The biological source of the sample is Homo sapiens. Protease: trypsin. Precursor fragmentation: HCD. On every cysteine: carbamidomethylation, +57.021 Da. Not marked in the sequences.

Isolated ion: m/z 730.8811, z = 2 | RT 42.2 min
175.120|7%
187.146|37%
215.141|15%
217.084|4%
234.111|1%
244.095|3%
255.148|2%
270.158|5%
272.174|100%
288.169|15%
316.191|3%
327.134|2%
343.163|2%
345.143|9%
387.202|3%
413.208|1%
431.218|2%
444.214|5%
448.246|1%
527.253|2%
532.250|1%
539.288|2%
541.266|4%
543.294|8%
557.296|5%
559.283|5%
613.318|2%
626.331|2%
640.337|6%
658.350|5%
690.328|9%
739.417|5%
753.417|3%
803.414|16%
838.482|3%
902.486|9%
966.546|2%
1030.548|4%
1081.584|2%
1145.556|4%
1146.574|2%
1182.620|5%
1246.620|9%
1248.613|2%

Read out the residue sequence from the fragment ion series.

The neutral mass calculated from the precursor m/z 730.8811 and charge 2+ is 1459.748 Da.

y series from the C-terminal end, starting value H2O + H+ (19.018):
y1 175.120: +156.102 = R
y2 272.174: +97.054 = P
y3 387.202: +115.028 = D
y ion 543.294: +156.092 = a gap (could be R, or G + V, in either order)
y ion 690.328: +147.034 = M(+15.99)
y ion 803.414: +113.086 = L/I
y ion 902.486: +99.072 = V
y ion 1030.548: +128.062 = Q
y ion 1246.620: +216.072 = a gap (could be D + T, or E + S, in either order)
Beyond the last y ion, up to the whole peptide (MH+): 214.13 = a gap (could be L/I + T, in either order)

Start at 1.007 (a proton) and follow the b series from the N-terminus:
b2 215.141: +214.134 = a gap (could be L/I + T, in either order)
b3 316.191: +101.050 = T
b4 431.218: +115.027 = D
b5 559.283: +128.065 = Q
b6 658.350: +99.067 = V

Sequence with mass gaps: {214.134}TDQVLM(ox){156.092}DPR. I and L are not distinguished.

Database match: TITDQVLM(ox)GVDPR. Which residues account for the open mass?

214.134 Da is TI, whose residues add up to 214.132.
156.092 Da is GV, whose residues add up to 156.090.
Its calculated mass is 1459.734 Da, and the precursor gives 1459.748.

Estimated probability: 99%
What each peak is: y1 (175.120), y2 (272.174), y3 (387.202), y5 (543.294), y6 (690.328), y7 (803.414), y8 (902.486), y9 (1030.548), y11 (1246.620), b2 (215.141), b3 (316.191), b4 (431.218), b5 (559.283), b6 (658.350), y2-NH3 (255.148), y6-CH4SO (626.331), y7-CH4SO (739.417), y8-CH4SO (838.482), y9-CH4SO (966.546), y11-CH4SO (1182.620), b4-H2O (413.208), b5-H2O (541.266), b6-H2O (640.337), b7-H2O (753.417), a2 (187.146), int. TD (217.084), int. DQ (244.095), int. TDQ-H2O (327.134), int. DQV (343.163), int. TDQ (345.143), int. TDQV (444.214)